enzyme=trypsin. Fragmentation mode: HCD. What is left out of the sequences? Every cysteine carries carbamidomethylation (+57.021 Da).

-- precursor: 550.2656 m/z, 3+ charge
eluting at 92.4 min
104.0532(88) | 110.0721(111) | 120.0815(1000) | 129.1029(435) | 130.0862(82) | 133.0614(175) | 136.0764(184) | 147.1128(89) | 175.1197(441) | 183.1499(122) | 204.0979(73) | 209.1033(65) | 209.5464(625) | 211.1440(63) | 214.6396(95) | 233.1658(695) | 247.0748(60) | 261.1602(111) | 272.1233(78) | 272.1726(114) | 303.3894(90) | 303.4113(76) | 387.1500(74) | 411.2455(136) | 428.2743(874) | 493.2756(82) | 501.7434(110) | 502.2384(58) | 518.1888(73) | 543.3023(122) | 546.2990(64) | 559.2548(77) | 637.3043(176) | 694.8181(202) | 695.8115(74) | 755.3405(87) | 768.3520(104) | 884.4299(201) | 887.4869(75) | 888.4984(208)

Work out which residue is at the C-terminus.
R = arginine.

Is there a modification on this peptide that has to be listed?
No modification to report.

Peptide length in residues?
Length: 14 residues.

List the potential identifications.
LFDGVDMVNDDPRR (0.99)

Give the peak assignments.
104.0532 → Imm-M
120.0815 → Imm-F
175.1197 → y1
214.6396 → y3^2
233.1658 → a2
247.0748 → internal-DM
261.1602 → b2
272.1233 → internal-DGV
387.1500 → internal-DGVD
411.2455 → y3-NH3
428.2743 → y3
501.7434 → y8^2
543.3023 → y4
559.2548 → y9^2
637.3043 → y11^2
694.8181 → y12^2
755.3405 → y6-NH3
768.3520 → y13^2